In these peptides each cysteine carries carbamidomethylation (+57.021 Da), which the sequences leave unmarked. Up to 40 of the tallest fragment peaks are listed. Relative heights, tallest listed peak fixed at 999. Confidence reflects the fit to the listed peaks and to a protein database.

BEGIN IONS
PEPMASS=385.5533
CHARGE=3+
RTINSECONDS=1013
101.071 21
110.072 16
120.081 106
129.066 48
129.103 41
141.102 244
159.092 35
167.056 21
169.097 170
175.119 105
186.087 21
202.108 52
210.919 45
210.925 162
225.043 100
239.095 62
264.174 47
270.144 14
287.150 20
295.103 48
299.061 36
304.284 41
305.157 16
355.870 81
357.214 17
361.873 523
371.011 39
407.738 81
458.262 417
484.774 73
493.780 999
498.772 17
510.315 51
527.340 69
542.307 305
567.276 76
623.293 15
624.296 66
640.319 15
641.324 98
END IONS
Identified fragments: y1 +R = 175.119; y4 +PVR = 527.340; y4++ = 264.174; y5++ +W = 357.214; y6++ +T = 407.738; y7++ +T = 458.262; y8++ +A = 493.780; y9++ +P = 542.307; y9+++ = 361.873; b2 +AP = 169.097; y4-NH3 = 510.315; y8-H2O++ = 484.774; a2 = 141.102; internal PAT = 270.144; Imm-W = 159.092
Likeliest peptide: APATTWPVRR, 99%
Chemical formula: C52H83N17O13 | Theoretical neutral mass: 1153.6356 Da | Mass error: +2.1 ppm | Protein match: Armadillo repeat-containing X-linked protein 1 (ARMCX1, Q9P291) | Residues: 180-189 | Taxon: Homo sapiens | Residues whose order the peaks leave open: P7-R9

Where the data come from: Sample origin: Homo sapiens. Recorded for this sample: strain: U2OS; material: cells; method: Q Exactive HF; fraction: F6. Protein digestion was performed with trypsin. For these spectra the fragmentation method was HCD.